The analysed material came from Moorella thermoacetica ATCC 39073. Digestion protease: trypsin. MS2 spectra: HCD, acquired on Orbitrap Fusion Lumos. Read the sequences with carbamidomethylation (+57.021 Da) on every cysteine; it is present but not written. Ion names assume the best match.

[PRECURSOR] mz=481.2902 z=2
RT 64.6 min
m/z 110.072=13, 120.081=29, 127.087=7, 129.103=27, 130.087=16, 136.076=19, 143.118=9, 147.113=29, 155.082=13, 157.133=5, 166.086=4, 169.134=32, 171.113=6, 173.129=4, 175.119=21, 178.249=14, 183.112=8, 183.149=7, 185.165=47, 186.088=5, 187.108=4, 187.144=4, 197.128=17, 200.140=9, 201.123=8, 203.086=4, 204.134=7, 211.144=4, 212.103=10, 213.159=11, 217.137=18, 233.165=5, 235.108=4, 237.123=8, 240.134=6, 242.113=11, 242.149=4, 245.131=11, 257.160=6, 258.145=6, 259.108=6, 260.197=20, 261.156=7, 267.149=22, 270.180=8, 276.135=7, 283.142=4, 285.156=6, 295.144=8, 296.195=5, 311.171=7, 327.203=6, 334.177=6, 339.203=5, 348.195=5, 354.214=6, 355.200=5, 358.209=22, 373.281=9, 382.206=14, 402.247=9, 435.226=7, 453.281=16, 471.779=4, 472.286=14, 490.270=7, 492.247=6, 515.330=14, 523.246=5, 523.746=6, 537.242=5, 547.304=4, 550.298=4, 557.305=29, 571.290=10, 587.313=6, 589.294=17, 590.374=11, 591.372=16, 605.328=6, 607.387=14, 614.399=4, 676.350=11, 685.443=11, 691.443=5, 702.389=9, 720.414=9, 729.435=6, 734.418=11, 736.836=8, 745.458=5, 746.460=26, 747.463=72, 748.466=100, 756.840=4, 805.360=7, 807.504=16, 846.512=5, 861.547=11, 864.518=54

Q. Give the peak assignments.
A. 127.087 = a2+ | 129.103 = y1-H2O+ | 130.087 = y1-NH3+ | 136.076 = imm. Y | 147.113 = y1+ | 155.082 = b2+ | 240.134 = int(GSL-H2O) | 242.113 = b3+ | 258.145 = int(GSL) | 260.197 = y2+ | 327.203 = a4+ | 348.195 = int(LYA) | 355.200 = b4+ | 373.281 = y3+ | 435.226 = int(SLYA) | 472.286 = prec-H2O++ | 571.290 = b6-H2O+ | 589.294 = b6+ | 607.387 = y5+ | 702.389 = b7+ | 807.504 = y7+ | 846.512 = y8-H2O+ | 864.518 = y8+

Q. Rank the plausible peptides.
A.
  PGSLYAILK [99%]

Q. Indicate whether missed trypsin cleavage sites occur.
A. Zero missed sites.

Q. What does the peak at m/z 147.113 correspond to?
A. The peak at m/z 147.113 is assigned to y1+, which represents the last residue (K), charge 1+.

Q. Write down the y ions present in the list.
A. y1, y2, y3, y5, y7 and y8.

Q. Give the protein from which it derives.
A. Prephenate dehydratase (pheA, Q2RIU2), residues 203 to 211 (not unique: other genes encoding it, 1).